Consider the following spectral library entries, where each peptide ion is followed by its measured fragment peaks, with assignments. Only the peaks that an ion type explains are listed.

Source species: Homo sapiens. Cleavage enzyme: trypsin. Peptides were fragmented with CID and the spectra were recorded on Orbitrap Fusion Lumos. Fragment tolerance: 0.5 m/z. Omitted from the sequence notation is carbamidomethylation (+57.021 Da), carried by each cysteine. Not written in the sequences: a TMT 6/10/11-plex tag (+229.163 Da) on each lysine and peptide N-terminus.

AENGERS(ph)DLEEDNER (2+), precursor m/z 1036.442
400.17;24.8 (y(3)-H2O)
418.24;96.5 (y(3))
419.17;21.7 (y(3) 13C)
430.36;21.7 (b(2))
533.21;28.9 (y(4))
644.19;26.9 (y(5)-H2O)
662.19;36.5 (y(5))
730.26;70.1 (b(5))
731.31;41.4 (b(5) 13C)
773.20;47.9 (y(6)-H2O)
869.41;22.7 (b(6)-NH3)
900.80;74.3 (b(14)-H3PO4++)
904.29;100.0 (y(7))
905.33;68.8 (y(7) 13C)
955.56;58.5 (b(7)-H3PO4)
956.50;28.1 (b(7)-H3PO4 13C)
1019.19;39.6 (y(8))
1020.21;24.9 (y(8) 13C)
1070.30;61.2 (b(8)-H3PO4)
1088.34;94.7 (y(9)-H3PO4)
1169.43;29.5 (y(9)-NH3)
1312.45;18.8 (b(10)-H3PO4)
1556.64;29.7 (b(12)-H3PO4)
1799.78;21.3 (b(14)-H3PO4)
Assignment confidence: very strong, 99%

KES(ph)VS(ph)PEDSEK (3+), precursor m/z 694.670
358.68;9.7 (b(2)++)
376.26;8.7 (y(1))
393.17;23.9 (b(3)-H3PO4++)
442.66;38.1 (b(4)-H3PO4++ or b(3)++)
526.21;100.0 (b(5)-H3PO4++)
592.26;26.9 (y(3))
593.37;3.6 (y(3) 13C)
675.07;31.6 (y(9)-H2O++ or y(9)-NH3++)
707.30;6.9 (y(4))
933.47;76.3 (y(6))
1100.34;6.6 (y(7))
Assignment confidence: very strong, 99%